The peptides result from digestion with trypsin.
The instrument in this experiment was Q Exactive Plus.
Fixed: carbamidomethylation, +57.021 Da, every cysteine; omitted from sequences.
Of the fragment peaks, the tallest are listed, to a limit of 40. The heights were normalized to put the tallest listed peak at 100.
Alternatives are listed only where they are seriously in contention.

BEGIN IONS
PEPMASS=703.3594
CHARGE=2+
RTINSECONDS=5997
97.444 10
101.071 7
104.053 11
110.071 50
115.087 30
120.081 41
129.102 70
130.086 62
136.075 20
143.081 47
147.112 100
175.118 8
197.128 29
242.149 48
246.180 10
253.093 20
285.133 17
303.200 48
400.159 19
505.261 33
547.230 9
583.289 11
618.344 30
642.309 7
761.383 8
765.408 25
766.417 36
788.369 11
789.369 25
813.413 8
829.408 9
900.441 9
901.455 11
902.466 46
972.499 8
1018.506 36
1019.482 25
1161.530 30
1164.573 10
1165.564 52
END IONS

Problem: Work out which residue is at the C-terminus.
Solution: That is lysine (K).

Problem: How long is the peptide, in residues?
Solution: Length: 13 residues.

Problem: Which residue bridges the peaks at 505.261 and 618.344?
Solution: Here the gap is 113.083, a match for leucine or isoleucine (L/I) with its residue mass of 113.084.

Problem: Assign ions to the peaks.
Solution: {"y_1 +K": 147.112, "y_2 +V": 246.180, "y_3 +G": 303.200, "y_5 +SD": 505.261, "y_6 +I": 618.344, "y_7 +F": 765.408, "y_8 +H": 902.466, "y_10 +FN(deam)": 1164.573, "b_2 +AA": 143.081, "b_3 +V": 242.149, "b_7": 788.369, "b_8 +I": 901.455, "y_1-H2O": 129.102, "y_1-NH3": 130.086, "a_2": 115.087, "N(deam)H internal": 253.093, "HF internal": 285.133, "FN(deam)H internal": 400.159, "FN(deam)HF internal": 547.230, "H immonium": 110.071, "F immonium": 120.081}

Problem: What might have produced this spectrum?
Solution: AAVFN(deam)HFISDGVK, 98%

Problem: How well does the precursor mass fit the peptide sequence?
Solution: The calculated m/z comes out at 703.3592, for an error of +0.3 ppm.